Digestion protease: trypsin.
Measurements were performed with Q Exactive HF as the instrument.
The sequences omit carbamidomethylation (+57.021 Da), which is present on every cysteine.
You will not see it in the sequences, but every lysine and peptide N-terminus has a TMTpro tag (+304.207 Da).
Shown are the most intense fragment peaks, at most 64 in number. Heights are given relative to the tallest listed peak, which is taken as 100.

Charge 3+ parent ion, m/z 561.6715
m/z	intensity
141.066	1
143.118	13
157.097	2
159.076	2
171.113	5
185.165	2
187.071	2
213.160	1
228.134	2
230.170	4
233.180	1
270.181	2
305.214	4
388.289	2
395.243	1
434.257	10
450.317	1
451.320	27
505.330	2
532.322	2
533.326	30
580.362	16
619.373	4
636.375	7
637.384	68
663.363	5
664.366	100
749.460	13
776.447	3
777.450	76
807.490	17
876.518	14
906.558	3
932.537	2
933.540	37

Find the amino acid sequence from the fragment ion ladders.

Precursor m/z 561.6715, charge 3+, neutral mass 1681.993 Da.

y series (read from the C-terminus; start 19.018, water plus a proton):
y1 451.320: +432.302 = K(+304.21)
y2 580.362: +129.042 = E
y3 637.384: +57.022 = G
y5 807.490: +170.106 = maybe A + V, or G + L/I; order not shown
y6 906.558: +99.068 = V
Delta mass, final y ion to intact peptide (MH+): 776.44 = a gap (residues unknown)

The b ladder begins at 1.007 (a proton) and is read from the N-terminus:
b1 434.257: +433.250 = E with the terminal +304.21
b2 533.326: +99.069 = V
b3 664.366: +131.040 = M
b4 777.450: +113.084 = L/I
b5 876.518: +99.068 = V
b6 933.540: +57.022 = G

b 933.540 plus y 637.384 differs from the neutral mass plus two protons by 113.08 = L/I

The peptide comes out as EVMIVGIGEK, calculated mass 1681.993 Da. Note that the steps do not separate L from I.

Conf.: 99%
Peak assignments: internal-GI-CO (143.12), internal-VG (157.10), internal-GE-CO (159.08), internal-GI (171.11), internal-IV-CO (185.17), internal-GE (187.07), internal-IV (213.16), internal-GIG (228.13), internal-IVG (270.18), cleaved tag (305.21), y5-H2O++ (395.24), b1 (434.26), y1 (451.32), a2 (505.33), b2 (533.33), y2 (580.36), y3-H2O (619.37), a3 (636.38), y3 (637.38), b3 (664.37), a4 (749.46), b4 (777.45), y5 (807.49), b5 (876.52), y6 (906.56), b6 (933.54)